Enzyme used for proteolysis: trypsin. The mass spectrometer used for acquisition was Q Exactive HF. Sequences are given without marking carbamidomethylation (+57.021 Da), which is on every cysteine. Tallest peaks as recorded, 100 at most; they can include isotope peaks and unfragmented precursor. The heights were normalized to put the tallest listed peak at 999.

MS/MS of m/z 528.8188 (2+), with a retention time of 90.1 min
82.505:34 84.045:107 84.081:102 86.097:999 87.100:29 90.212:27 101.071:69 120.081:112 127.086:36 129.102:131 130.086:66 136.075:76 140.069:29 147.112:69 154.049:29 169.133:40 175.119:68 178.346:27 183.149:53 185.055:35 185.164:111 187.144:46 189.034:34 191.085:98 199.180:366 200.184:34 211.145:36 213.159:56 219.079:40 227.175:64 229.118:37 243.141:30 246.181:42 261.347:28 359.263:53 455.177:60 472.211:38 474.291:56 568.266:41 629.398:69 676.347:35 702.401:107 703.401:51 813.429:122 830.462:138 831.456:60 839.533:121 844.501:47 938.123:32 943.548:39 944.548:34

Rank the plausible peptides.
LLQDIDLVK
Probability: 99%

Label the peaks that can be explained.
Imm-Q-17 (84.045), Imm-K-17 (84.081), Imm-L/I (86.097), Imm-L/I iso1 (87.100), Imm-Q (101.071), y1-18 (129.102), y1-17 (130.086), y1 (147.112), internal LV-28 (185.164), a2 (199.180), a2 iso1 (200.184), internal LV (213.159), b2 (227.175), internal DI (229.118), y2 (246.181), y3 (359.263), y4 (474.291), y6 (702.401), y6 iso1 (703.401), y7-17 (813.429), y7 (830.462), y8 (943.548), y8 iso1 (944.548)

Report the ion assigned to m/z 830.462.
You are looking at y7 at m/z 830.462, which corresponds to the last 7 residues (QDIDLVK), charge 1+.

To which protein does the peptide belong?
DNA-directed RNA polymerase subunit beta' (rpoC, A0ABM5M3F4), residues 178 to 186.

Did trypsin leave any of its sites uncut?
None.